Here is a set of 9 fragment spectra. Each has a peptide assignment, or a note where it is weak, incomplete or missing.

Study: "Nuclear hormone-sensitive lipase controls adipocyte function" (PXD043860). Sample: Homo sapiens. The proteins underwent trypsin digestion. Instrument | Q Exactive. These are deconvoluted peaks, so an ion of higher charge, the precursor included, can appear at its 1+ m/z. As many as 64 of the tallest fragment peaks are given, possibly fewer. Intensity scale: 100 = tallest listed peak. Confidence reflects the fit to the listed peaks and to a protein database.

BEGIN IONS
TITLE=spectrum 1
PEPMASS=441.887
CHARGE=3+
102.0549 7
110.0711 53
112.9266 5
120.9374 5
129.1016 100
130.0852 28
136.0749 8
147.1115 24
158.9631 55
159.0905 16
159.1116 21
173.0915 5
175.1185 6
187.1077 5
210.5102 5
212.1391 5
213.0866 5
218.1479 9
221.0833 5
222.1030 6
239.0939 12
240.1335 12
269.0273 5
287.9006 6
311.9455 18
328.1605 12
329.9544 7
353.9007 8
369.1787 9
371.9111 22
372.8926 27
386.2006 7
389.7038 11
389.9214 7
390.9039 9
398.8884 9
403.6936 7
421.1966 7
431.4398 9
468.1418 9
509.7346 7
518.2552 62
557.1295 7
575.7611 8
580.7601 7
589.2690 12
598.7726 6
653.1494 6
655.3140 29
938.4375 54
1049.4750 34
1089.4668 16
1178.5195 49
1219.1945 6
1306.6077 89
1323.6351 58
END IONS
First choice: KQEPWHGENAK
How sure: very high
Share of listed intensity explained: 59% | Bonds covered: 6 of 10 | Protein: Semenogelin-1 (SEMG1, P04279) | Neutral mass: 1322.639 Da
Interpreted peaks: 102.0549: Imm-E, 110.0711: Imm-H, 129.1016: y1-H2O+, 130.0852: y1-NH3+, 147.1115: y1+, 159.0905: Imm-W, 218.1479: y2+, 240.1335: b2-NH3+, 328.1605: y6++, 369.1787: b3-NH3+, 386.2006: b3+, 403.6936: b6++, 421.1966: y7++, 518.2552: y5+, 580.7601: b10-NH3++, 589.2690: b10++, 655.3140: y6+, 938.4375: y8+, 1049.4750: y9-H2O+, 1089.4668: b9-NH3+, 1178.5195: y10-NH3+, 1323.6351: precursor+

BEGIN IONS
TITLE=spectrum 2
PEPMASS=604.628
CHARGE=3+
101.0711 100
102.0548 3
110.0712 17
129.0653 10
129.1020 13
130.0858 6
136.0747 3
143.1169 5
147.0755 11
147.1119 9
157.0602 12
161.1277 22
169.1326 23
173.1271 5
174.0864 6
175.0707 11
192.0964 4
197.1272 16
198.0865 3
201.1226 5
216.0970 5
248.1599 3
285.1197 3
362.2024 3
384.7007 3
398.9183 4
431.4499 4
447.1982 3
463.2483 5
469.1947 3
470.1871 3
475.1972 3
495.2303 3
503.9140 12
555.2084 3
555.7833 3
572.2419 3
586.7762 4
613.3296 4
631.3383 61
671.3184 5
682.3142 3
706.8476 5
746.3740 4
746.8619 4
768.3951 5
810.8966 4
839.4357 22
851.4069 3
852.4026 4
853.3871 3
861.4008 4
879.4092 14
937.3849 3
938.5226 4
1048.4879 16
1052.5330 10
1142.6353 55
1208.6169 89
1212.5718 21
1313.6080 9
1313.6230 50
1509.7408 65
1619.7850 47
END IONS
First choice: SSQPVTC(+57.02)NVAHPATNTK
How sure: very high
Share of listed intensity explained: 65% | Bonds covered: 13 of 16 | Neutral mass: 1810.862 Da
Interpreted peaks: 101.0711: Imm-Q, 110.0712: Imm-H, 129.1020: y1-H2O+, 130.0858: y1-NH3+, 147.0755: a2+, 147.1119: y1+, 157.0602: b2-H2O+, 169.1326: int. PV-CO, 173.1271: int. VT-CO, 175.0707: b2+, 197.1272: int. PV, 198.0865: int. SQ-H2O, 201.1226: int. VT, 216.0970: int. SQ, 248.1599: y2+, 285.1197: b3-H2O+, 362.2024: y3+, 384.7007: y7++, 463.2483: y4+, 475.1972: int. VTC(+57.02)N, 613.3296: y6-H2O+, 631.3383: y6+, 671.3184: int. PVTC(+57.02)NV, 706.8476: y13++, 746.3740: y14-H2O++, 746.8619: y14-NH3++, 768.3951: y7+, 810.8966: y15-NH3++, 839.4357: y8+, 1052.5330: y10+, 1212.5718: y11+, 1313.6230: y12+, 1509.7408: y14+, 1619.7850: y15-H2O+

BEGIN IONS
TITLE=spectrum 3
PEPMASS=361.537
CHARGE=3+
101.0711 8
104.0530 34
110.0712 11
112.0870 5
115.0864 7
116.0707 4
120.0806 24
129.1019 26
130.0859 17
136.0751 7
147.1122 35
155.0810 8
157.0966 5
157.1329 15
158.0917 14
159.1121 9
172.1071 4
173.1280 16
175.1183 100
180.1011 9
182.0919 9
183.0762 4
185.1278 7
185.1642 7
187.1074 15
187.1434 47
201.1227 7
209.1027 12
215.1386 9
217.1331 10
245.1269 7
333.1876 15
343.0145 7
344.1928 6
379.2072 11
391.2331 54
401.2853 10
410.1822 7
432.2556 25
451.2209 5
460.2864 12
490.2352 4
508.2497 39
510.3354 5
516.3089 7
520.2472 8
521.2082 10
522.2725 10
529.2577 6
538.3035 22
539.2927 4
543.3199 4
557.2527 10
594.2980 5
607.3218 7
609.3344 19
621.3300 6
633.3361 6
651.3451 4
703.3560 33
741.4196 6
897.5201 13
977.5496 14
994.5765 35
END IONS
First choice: AHLESLVASR
How sure: moderate
Neutral mass: 1081.589 Da
Interpreted peaks: 110.0712: Imm-H, 112.0870: Imm-R-NH3, 158.0917: y1-NH3+, 175.1183: y1+, 209.1027: b2+, 245.1269: y2-NH3+, 333.1876: y3+, 432.2556: y4+, 520.2472: b5-H2O+, 633.3361: b6-H2O+, 651.3451: b6+

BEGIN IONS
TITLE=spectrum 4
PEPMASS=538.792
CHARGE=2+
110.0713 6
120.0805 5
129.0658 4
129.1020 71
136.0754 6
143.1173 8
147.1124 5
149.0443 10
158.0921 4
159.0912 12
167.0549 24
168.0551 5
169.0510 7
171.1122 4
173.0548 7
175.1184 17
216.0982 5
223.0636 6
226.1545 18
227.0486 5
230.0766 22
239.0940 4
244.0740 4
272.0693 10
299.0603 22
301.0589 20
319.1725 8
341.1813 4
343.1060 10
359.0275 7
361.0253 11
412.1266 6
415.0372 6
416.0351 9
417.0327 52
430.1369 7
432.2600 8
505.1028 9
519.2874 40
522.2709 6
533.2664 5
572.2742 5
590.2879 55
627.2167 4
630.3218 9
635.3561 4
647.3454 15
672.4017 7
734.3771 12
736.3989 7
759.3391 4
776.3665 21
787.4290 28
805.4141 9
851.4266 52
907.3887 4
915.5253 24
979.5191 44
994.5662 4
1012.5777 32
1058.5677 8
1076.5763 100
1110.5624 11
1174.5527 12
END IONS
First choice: PKDTLM(+15.99)ISR
How sure: very high
Share of listed intensity explained: 33% | Bonds covered: 6 of 8 | Neutral mass: 1075.569 Da
Interpreted peaks: 158.0921: y1-NH3+, 175.1184: y1+, 226.1545: b2+, 341.1813: b3+, 522.2709: y4+, 635.3561: y5+, 672.4017: y6-CH4SO+, 736.3989: y6+, 787.4290: y7-CH4SO+, 851.4266: y7+, 915.5253: y8-CH4SO+, 979.5191: y8+, 1076.5763: precursor+

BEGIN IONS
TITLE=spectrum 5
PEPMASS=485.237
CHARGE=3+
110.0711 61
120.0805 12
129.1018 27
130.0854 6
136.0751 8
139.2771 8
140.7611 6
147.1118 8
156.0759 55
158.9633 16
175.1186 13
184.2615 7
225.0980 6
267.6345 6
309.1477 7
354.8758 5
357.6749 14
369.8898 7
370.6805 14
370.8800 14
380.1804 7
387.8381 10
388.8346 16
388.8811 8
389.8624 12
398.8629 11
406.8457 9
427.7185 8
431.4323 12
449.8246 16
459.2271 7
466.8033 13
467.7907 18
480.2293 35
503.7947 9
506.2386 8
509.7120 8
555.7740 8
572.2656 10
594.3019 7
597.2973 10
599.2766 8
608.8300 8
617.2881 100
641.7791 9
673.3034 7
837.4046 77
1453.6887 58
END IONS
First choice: HRADHPPAEVTSH
How sure: very high
Share of listed intensity explained: 58% | Bonds covered: 7 of 12 | Protein: LIM domain and actin-binding protein 1 (LIMA1, Q9UHB6) | Neutral mass: 1452.689 Da
Interpreted peaks: 110.0711: Imm-H, 156.0759: y1+, 225.0980: y2-H2O+, 309.1477: b5++, 357.6749: b6++, 370.6805: y7++, 480.2293: b4+, 506.2386: b9++, 555.7740: b10++, 572.2656: y5+, 597.2973: b11-H2O++, 599.2766: b5-H2O+, 617.2881: b5+, 837.4046: y8+, 1453.6887: precursor+

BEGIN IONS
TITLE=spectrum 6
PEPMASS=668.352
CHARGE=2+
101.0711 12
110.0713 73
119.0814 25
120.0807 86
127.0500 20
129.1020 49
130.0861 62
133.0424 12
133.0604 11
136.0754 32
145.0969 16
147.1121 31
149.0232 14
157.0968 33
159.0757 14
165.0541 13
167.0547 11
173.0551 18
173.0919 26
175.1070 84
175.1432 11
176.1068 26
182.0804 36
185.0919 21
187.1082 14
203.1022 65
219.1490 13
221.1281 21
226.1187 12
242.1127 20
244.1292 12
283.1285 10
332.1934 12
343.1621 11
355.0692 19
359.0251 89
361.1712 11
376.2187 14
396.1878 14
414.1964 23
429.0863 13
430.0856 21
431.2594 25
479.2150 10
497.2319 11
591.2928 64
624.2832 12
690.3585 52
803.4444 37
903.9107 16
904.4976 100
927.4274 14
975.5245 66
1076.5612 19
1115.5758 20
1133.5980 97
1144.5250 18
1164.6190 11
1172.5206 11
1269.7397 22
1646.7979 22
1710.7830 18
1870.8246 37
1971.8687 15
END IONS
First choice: TTGTATIVC(+57.02)VANK
How sure: very high
Share of listed intensity explained: 52% | Bonds covered: 10 of 12 | Neutral mass: 1334.689 Da
Interpreted peaks: 129.1020: y1-H2O+, 130.0861: y1-NH3+, 133.0424: Imm-C(cam), 145.0969: int. TA-CO, 147.1121: y1+, 159.0757: int. TG, 173.0919: int. TA, 175.1070: a2+, 185.0919: b2-H2O+, 203.1022: b2+, 242.1127: b3-H2O+, 244.1292: y2-NH3+, 332.1934: y3+, 343.1621: b4-H2O+, 361.1712: b4+, 414.1964: b5-H2O+, 431.2594: y4+, 591.2928: y5+, 690.3585: y6+, 803.4444: y7+, 904.4976: y8+, 975.5245: y9+, 1076.5612: y10+, 1115.5758: y11-H2O+, 1133.5980: y11+

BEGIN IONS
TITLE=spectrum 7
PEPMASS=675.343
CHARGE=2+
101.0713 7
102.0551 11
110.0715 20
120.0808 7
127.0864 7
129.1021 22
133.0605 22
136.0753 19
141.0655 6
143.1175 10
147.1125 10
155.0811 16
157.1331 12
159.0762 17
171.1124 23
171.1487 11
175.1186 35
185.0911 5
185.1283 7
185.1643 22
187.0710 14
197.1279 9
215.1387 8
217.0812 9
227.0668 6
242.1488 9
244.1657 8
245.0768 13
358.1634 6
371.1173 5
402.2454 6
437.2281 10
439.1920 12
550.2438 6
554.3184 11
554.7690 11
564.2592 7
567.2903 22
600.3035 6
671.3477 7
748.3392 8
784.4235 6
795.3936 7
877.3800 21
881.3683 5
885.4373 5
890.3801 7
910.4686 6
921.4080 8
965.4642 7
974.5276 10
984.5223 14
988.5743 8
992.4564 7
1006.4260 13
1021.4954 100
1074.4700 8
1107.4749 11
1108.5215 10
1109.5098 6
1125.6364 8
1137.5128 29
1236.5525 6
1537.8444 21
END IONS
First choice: VAASPEDIKLC(+47.98)R
How sure: high
Share of listed intensity explained: 31% | Bonds covered: 7 of 11 | Protein: Small ribosomal subunit protein mS27 (MRPS27, Q92552) | Neutral mass: 1348.671 Da
Interpreted peaks: 102.0551: Imm-E, 143.1175: a2+, 171.1124: b2+, 175.1186: y1+, 242.1488: b3+, 439.1920: y3+, 554.7690: y9++, 567.2903: y4+, 795.3936: y6+, 1021.4954: y8+, 1108.5215: y9+

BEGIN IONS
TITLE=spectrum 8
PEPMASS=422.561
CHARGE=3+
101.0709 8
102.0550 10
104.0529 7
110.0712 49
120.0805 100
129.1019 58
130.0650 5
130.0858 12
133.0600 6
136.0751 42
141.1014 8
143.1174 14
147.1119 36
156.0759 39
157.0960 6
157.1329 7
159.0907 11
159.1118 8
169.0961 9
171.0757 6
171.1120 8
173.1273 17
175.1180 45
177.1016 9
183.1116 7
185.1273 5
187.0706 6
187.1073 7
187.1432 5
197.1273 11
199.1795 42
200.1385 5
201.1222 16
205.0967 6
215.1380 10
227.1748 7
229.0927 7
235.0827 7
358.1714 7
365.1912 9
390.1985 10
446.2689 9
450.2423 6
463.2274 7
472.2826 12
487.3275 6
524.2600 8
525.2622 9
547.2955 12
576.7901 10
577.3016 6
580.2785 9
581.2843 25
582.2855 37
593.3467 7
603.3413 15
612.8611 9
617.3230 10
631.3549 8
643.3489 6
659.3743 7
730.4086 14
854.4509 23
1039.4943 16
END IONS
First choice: LLNHIM(+15.99)AVTTH
How sure: low
Neutral mass: 1264.661 Da
Interpreted peaks: 104.0529: Imm-M, 110.0712: Imm-H, 156.0759: y1+, 199.1795: a2+, 227.1748: b2+, 358.1714: y3+, 365.1912: int. LNH, 463.2274: y8++, 547.2955: b10-NH3++, 576.7901: y10++, 1039.4943: y9+

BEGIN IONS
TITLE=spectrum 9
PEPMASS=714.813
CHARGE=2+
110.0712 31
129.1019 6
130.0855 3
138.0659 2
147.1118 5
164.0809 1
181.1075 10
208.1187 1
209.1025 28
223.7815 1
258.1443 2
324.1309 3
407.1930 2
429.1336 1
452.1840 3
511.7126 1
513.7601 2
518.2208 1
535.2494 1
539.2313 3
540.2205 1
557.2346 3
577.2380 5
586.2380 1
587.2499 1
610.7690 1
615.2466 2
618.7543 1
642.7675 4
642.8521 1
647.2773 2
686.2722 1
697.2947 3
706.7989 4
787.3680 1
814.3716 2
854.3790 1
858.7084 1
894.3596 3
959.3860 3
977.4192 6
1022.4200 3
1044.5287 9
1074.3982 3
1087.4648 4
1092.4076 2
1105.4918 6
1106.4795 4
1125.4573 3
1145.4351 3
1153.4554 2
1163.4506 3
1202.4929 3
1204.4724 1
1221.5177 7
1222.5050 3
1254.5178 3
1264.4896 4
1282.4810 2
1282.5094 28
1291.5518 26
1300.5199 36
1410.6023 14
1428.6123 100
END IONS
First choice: HADQYKEQMEK + a sodium ion in place of a proton (+21.982 Da) (site open)
How sure: high
Protein: Myosin-10 (MYH10, P35580) | Neutral mass: 1427.611 Da
Interpreted peaks: 110.0712: Imm-H, 129.1019: y1-H2O+, 130.0855: y1-NH3+, 147.1118: y1+, 181.1075: a2+, 209.1025: b2+, 258.1443: y2-H2O+, 324.1309: b3+, 407.1930: y3+, 452.1840: b4+, 511.7126: b8++, 518.2208: y4-NH3+, 535.2494: y4+, 577.2380: b9++, 587.2499: a5+, 610.7690: y9++, 615.2466: b5+, 686.2722: y5+, 814.3716: y6+, 894.3596: b7+, 977.4192: y7+, 1022.4200: b8+, 1087.4648: y8-H2O+, 1105.4918: y8+, 1153.4554: b9+, 1202.4929: y9-H2O+, 1254.5178: a10+, 1264.4896: b10-H2O+, 1282.5094: b10+, 1291.5518: y10+, 1428.6123: precursor+